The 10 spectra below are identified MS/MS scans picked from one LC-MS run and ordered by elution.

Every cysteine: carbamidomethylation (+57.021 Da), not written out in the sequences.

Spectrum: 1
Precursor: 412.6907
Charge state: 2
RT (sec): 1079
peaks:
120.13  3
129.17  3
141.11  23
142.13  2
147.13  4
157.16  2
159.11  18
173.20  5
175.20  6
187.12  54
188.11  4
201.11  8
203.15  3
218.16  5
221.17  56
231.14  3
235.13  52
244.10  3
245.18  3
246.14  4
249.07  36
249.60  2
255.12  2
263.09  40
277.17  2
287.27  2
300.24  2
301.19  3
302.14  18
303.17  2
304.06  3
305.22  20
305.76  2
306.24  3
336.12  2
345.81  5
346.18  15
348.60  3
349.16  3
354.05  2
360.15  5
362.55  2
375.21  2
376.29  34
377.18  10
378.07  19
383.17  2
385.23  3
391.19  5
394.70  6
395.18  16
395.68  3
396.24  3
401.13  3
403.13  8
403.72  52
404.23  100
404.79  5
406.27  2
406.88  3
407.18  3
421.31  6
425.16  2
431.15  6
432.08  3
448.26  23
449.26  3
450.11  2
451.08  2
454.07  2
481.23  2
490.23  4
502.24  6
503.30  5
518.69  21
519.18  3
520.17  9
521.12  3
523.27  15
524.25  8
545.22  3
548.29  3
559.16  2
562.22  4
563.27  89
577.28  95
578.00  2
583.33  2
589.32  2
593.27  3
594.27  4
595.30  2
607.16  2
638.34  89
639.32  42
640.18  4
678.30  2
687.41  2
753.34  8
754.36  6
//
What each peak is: 147.13 y1 +K; 218.16 y2 +A; 305.22 y3 +S; 376.29 y4 +A; 523.27 y5 +F; 638.34 y6 +D; 753.34 y7 +D; 187.12 b2 +AD; 302.14 b3 +D; 520.17 b5 +FA; 678.30 b7 +SA; 129.17 y1-H2O; 201.11 y2-NH3; 431.15 b4-H2O; 502.24 b5-H2O; 589.32 b6-H2O; 159.11 a2; 403.72 precursor-H2O^2; 120.13 imm F; 377.18 y4 iso1; 521.12 b5 iso1; 639.32 y6 iso1
Peptide call: ADDFASAK (99%)

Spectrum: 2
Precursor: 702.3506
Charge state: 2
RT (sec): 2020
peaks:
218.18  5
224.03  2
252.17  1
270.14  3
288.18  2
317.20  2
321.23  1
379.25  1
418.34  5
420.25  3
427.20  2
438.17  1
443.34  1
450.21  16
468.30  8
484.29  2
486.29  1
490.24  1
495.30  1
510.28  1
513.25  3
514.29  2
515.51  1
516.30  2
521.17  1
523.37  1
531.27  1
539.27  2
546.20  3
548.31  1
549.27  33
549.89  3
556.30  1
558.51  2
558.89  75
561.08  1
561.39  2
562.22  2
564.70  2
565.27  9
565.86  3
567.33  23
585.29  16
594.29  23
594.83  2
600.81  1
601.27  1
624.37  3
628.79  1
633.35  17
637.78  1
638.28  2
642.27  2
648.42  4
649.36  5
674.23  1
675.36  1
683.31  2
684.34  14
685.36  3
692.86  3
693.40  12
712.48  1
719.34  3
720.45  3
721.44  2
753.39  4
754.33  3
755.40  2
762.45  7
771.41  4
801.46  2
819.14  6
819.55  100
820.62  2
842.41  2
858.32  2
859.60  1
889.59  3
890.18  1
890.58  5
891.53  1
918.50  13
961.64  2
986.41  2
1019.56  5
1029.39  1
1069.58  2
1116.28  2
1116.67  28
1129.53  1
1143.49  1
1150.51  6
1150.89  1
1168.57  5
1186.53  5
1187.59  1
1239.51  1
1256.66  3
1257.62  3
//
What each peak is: 218.18 y2 +AK; 418.34 y4 +TV; 633.35 y6 +SQ; 762.45 y7 +E; 819.55 y8 +G; 918.50 y9 +V; 1019.56 y10 +T; 1116.67 y11 +P; 558.89 y11^2; 594.29 y12^2 +A; 288.18 b3 +ESA; 585.29 b6 +PTV; 642.27 b7 +G; 771.41 b8 +E; 1186.53 b12; 801.46 y8-H2O; 1256.66 y13-H2O; 270.14 b3-H2O; 468.30 b5-H2O; 567.33 b6-H2O; 624.37 b7-H2O; 753.39 b8-H2O; 1069.58 b11-H2O; 1168.57 b12-H2O; 693.40 precursor-H2O^2; 820.62 y8 iso1; 1187.59 b12 iso1
Peptide call: ESAPTVGESQTVAK (99%)

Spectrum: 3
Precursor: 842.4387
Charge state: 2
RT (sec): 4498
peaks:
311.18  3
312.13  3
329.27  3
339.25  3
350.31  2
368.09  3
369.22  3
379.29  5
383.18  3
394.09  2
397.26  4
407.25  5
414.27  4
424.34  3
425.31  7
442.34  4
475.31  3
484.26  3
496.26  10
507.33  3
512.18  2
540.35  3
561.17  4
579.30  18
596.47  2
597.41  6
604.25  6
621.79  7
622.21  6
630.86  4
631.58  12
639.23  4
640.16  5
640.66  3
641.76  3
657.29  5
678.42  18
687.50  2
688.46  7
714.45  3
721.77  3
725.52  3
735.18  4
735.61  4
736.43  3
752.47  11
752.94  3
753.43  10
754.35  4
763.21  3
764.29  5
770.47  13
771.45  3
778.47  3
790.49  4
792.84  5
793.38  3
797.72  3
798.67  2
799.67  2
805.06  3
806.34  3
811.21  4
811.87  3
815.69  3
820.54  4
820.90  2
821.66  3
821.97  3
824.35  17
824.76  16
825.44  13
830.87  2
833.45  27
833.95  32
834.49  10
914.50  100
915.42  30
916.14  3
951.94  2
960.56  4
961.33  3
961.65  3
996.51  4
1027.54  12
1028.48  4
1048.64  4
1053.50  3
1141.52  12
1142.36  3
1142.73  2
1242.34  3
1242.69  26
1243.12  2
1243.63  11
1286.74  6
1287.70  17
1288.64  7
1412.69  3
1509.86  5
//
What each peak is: 312.13 y2 +HR; 383.18 y3 +A; 484.26 y4 +T; 688.46 y6 +GF; 914.50 y8 +PE; 1027.54 y9 +L; 1141.52 y10 +N; 1242.69 y11 +T; 678.42 y12^2 +I; 329.27 b4; 442.34 b5 +I; 770.47 b8 +TNL; 996.51 b10 +PE; 311.18 b4-H2O; 424.34 b5-H2O; 752.47 b8-H2O; 414.27 a5; 833.45 precursor-H2O^2; 771.45 b8 iso1; 915.42 y8 iso1; 1028.48 y9 iso1; 1142.36 y10 iso1
Peptide call: VGTAITNLPEGFTAHR (99%)

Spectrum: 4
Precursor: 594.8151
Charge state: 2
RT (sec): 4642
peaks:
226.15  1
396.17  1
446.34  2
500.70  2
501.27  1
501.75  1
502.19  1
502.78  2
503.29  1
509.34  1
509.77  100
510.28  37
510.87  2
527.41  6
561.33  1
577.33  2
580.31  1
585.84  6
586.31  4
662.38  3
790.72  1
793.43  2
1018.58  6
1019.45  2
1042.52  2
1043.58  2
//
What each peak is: 446.34 y4; 662.38 y6 +TD; 793.43 y7 +M; 1018.58 y9 +PQ; 509.77 y9^2; 527.41 b5; 1042.52 b10; 585.84 precursor-H2O^2; 1019.45 y9 iso1; 1043.58 b10 iso1
Peptide call: GLPQMTDSLVK (99%)

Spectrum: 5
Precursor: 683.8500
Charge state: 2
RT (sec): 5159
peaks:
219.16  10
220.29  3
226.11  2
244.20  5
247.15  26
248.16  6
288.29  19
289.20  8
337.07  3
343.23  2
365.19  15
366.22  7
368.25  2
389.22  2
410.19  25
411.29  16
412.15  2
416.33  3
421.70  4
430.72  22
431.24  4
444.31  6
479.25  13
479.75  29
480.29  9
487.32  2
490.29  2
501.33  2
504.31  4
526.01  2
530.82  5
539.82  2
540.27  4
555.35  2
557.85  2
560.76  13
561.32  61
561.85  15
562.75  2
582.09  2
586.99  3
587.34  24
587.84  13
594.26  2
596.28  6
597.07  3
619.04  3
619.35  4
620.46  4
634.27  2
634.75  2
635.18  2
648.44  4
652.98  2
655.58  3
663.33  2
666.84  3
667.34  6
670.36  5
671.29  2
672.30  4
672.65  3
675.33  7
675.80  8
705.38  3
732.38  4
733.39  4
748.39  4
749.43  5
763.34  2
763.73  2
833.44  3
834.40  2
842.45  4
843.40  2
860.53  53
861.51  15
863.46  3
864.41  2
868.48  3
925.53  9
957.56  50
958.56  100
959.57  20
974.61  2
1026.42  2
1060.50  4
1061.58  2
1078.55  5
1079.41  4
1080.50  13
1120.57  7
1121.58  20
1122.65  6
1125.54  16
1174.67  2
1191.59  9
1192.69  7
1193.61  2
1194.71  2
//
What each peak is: 288.29 y2 +IR; 504.31 y4 +TD; 619.35 y5 +D; 732.38 y6 +L; 860.53 y7 +Q; 430.72 y7^2; 957.56 y8 +P; 1120.57 y9 +Y; 560.76 y9^2; 247.15 b2 +VF; 410.19 b3 +Y; 748.39 b6 +PQL; 863.46 b7 +D; 842.45 y7-H2O; 1174.67 b10-H2O; 219.16 a2; 479.25 a4 or y8^2; 861.51 y7 iso1
Peptide call: VFYPQLDTDIR (99%)

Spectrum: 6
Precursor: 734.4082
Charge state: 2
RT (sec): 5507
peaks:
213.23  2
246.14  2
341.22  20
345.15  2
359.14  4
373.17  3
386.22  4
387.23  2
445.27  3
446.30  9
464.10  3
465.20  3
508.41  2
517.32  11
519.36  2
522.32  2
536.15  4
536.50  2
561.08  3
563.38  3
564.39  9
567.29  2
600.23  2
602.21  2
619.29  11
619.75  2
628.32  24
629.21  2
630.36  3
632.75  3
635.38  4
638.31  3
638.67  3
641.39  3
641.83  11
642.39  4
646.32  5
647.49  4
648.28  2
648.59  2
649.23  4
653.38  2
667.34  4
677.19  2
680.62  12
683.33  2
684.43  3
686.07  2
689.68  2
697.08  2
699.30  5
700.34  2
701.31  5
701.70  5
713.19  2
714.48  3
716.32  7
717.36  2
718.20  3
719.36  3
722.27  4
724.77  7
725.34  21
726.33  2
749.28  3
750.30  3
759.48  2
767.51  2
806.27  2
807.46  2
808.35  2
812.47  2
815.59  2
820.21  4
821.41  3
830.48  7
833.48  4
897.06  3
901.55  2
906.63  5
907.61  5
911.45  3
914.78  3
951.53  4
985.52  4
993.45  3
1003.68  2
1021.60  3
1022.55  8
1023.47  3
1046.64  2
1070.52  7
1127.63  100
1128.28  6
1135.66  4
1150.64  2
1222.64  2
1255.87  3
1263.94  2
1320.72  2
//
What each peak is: 246.14 y2 +AR; 446.30 y4 +SL; 517.32 y5 +A; 630.36 y6 +I; 830.48 y8 +EA; 901.55 y9 +A; 1127.63 y11 +PE; 564.39 y11^2; 628.32 y12^2 +Q; 213.23 b2 +VL; 341.22 b3 +Q; 567.29 b5 +PE; 638.31 b6 +A; 951.53 b9 +EAI; 1022.55 b10 +A; 1222.64 b12 +SL; 684.43 y7-NH3; 812.47 y8-H2O; 619.29 y12-H2O^2; 725.34 precursor-H2O^2; 1023.47 b10 iso1
Peptide call: VLQPEAEAIASLAR (99%)

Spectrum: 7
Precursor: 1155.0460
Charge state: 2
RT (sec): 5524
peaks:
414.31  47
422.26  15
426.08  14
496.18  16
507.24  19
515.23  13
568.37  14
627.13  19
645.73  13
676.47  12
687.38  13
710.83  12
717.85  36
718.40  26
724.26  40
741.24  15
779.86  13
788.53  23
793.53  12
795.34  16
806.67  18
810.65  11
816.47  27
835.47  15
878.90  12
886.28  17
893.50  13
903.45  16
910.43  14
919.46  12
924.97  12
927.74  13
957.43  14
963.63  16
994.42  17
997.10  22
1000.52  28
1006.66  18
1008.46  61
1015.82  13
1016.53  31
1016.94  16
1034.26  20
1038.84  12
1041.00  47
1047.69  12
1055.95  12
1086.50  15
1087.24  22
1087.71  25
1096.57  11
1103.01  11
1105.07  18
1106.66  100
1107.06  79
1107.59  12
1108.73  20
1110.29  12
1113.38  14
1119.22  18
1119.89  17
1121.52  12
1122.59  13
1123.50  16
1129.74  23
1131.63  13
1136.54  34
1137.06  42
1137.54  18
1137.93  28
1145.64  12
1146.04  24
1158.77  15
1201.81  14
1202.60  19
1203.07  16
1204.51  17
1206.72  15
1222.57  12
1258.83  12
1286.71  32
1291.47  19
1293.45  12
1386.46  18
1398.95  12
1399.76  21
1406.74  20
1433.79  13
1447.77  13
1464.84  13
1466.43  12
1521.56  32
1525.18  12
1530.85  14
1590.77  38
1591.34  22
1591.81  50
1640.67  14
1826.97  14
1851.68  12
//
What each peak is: 788.53 y7; 903.45 y8 +D; 1016.53 y9 +L; 1087.71 y10 +A; 1158.77 y11 +A; 1286.71 y12 +K; 1530.85 y14 +ED; 1041.00 y18^2; 1222.57 b10; 1293.45 b11 +A; 1406.74 b12 +L; 1521.56 b13 +D; 1204.51 b10-H2O; 1590.77 b14-H2O; 1123.50 a9; 1146.04 precursor-H2O^2
Peptide call: LDCFNEEDKAALDSQLEALK (90%)

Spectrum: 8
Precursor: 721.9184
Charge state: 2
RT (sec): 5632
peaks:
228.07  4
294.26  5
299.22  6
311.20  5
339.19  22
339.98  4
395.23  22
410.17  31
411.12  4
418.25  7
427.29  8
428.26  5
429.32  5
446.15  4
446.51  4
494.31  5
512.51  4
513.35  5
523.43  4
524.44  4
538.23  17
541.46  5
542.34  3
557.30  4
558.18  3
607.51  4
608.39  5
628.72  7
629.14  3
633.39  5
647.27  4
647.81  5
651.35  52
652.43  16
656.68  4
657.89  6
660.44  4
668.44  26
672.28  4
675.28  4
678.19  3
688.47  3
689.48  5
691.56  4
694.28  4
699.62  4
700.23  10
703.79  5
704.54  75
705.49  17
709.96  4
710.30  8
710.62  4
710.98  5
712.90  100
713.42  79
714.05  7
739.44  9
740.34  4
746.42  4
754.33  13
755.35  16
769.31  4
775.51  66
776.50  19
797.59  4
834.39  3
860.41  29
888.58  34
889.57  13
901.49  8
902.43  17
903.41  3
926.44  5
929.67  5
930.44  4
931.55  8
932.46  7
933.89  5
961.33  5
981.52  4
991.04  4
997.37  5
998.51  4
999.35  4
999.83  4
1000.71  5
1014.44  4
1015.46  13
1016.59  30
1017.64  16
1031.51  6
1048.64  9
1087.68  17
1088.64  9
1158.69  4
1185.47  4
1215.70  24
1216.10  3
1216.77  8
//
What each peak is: 294.26 y2 +FK; 395.23 y3 +T; 494.31 y4 +V; 607.51 y5 +L; 704.54 y6 +P; 775.51 y7 +A; 888.58 y8 +L; 1016.59 y9 +Q; 1087.68 y10 +A; 1158.69 y11 +A; 1215.70 y12 +G; 228.07 b2 +QV; 427.29 b5 +GAA; 668.44 b7 +QL; 739.44 b8 +A; 1048.64 b11 +PLV; 339.19 b4-NH3; 410.17 b5-NH3; 538.23 b6-NH3; 651.35 b7-NH3; 931.55 b10-H2O; 712.90 precursor-H2O^2; 411.12 b5-NH3 iso1; 652.43 b7-NH3 iso1; 705.49 y6 iso1; 740.34 b8 iso1; 776.50 y7 iso1; 889.57 y8 iso1; 1017.64 y9 iso1; 1088.64 y10 iso1
Peptide call: QVGAAQLAPLVTFK (99%)

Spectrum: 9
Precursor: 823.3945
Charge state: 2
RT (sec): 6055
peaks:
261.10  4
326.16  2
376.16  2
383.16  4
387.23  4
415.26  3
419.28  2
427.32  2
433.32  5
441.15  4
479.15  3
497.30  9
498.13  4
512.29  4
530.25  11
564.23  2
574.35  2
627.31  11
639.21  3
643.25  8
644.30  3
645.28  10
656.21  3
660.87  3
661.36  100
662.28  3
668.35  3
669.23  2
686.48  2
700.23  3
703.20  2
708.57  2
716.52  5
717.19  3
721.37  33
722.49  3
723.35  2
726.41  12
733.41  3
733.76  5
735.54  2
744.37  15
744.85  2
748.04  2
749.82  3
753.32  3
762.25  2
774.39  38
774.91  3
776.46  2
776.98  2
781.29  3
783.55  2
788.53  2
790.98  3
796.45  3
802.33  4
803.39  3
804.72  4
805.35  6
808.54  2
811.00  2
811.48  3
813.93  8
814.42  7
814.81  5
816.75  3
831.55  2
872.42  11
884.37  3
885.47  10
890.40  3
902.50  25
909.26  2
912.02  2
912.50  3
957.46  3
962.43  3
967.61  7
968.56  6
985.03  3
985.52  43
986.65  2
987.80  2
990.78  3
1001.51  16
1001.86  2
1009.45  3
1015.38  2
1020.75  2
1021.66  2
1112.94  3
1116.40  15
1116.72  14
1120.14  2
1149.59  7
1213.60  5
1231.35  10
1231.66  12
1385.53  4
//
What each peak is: 261.10 y3 +GGK; 376.16 y4 +D; 433.32 y5 +G; 564.23 y6 +M; 661.36 y7 +P; 774.39 y8 +L; 902.50 y9 +Q; 1001.51 y10 +V; 1116.40 y11 +D; 1231.66 y12 +D; 721.37 y14^2 +PL; 415.26 b4; 530.25 b5 +D; 645.28 b6 +D; 744.37 b7 +V; 872.42 b8 +Q; 985.52 b9 +L; 643.25 y7-H2O; 885.47 y9-NH3; 512.29 b5-H2O; 627.31 b6-H2O; 726.41 b7-H2O; 387.23 a4; 662.28 y7 iso1; 986.65 b9 iso1
Peptide call: FGPLDDVQLPMGDGGK (99%)

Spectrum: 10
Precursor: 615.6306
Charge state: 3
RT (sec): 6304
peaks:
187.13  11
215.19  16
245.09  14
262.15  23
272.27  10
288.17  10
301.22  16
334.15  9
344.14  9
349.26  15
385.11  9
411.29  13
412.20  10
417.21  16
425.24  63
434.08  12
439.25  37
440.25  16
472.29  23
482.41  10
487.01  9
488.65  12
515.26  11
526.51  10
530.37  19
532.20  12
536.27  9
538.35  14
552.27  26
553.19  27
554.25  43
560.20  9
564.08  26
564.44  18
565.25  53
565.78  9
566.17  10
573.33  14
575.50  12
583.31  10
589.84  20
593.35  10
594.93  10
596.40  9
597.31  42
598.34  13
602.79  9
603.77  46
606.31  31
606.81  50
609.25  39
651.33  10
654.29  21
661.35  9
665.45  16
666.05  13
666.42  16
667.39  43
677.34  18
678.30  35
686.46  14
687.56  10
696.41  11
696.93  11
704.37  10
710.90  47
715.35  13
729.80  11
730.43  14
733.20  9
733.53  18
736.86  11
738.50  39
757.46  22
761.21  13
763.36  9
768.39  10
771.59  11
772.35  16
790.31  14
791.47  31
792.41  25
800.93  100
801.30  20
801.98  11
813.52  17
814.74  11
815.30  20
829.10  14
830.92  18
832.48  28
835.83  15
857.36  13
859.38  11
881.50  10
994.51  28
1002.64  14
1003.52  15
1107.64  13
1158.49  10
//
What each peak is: 262.15 y2 +SR; 425.24 y3 +Y; 538.35 y4 +L; 667.39 y5 +E; 738.50 y6 +A; 736.86 y13^2; 994.51 b10; 554.25 b11^2 +I; 589.84 b12^2 +A; 710.90 b14^2 +EL; 1107.64 b11 or y10-NH3
Peptide call: AVAMM(+15.99)SNTTAIAELYSR (90%) / AVAM(+15.99)MSNTTAIAELYSR (10%)
Same sequence; the site is what is uncertain.

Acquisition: Species: Prymnesium parvum. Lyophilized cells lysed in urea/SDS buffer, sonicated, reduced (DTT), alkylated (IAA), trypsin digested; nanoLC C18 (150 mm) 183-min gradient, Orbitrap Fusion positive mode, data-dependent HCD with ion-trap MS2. Digestion: trypsin. The mass spectrometer used was Orbitrap Fusion, with CID as the fragmentation method. Fragment tolerance: 0.5 m/z.